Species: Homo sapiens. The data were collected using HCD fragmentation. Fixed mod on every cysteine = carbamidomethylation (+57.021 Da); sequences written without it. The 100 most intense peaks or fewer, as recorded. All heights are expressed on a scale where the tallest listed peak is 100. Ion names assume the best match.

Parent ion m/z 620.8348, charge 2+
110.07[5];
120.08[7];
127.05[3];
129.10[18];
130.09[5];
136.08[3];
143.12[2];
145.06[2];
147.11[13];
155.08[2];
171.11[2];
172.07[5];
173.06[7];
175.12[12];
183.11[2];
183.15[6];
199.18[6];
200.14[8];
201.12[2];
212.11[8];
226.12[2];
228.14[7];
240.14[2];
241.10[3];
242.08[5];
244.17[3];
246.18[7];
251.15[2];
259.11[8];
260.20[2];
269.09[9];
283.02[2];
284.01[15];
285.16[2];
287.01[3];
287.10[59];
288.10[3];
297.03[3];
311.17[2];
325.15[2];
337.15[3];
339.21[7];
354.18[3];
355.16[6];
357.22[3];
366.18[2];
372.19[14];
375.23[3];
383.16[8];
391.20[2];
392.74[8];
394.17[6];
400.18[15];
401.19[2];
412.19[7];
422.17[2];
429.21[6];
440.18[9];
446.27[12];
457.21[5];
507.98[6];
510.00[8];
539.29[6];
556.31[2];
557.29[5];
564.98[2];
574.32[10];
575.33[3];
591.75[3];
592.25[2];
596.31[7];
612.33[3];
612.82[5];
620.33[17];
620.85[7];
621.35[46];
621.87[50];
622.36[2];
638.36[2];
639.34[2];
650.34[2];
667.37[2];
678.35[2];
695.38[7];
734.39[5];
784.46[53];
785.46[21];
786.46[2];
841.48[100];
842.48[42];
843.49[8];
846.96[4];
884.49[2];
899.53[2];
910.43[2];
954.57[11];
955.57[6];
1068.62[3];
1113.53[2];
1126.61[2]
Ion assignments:
147.11,y(1) +K
246.18,y(2) +V
375.23,y(3) +E
446.27,y(4) +A
574.32,y(5) +Q
784.46,y(7) +PI
392.74,y(7)^2
841.48,y(8) +G
954.57,y(9) +L
1068.62,y(10) +N
173.06,b(2) +N[+0.9840]G
287.10,b(3) +N
400.18,b(4) +L
457.21,b(5) +G
129.10,y(1)-18
130.09,y(1)-17
357.22,y(3)-18
556.31,y(5)-18
269.09,b(3)-18
383.16,b(4)-17
440.18,b(5)-17
145.06,a(2)
259.11,a(3)
372.19,a(4)
429.21,a(5)
612.33,prec-17^2
143.12,int LG-28
155.08,int GP
171.11,int LG
172.07,int GN
200.14,int NL-28
228.14,int NL
285.16,int GNL
339.21,int PIQ
539.29,int PIQAE
288.10,b(3)+i
401.19,b(4)+i
575.33,y(5)+i
785.46,y(7)+i
842.48,y(8)+i
843.49,y(8)+2i
Proposed sequence: N[+0.9840]GNLGPIQAEVK (95%)
Modifications: deamidation on N1 | Calculated monoisotopic mass: 1239.6459 Da | Cleavages seen: 9 of 11 | Protein: BTB/POZ domain-containing protein KCTD3 (KCTD3, Q9Y597) | Location: 687-698 | Organism: Homo sapiens | Precursor neutral mass: 1239.655 Da | Order not fixed by the main ion series: N1-G2, P6-I7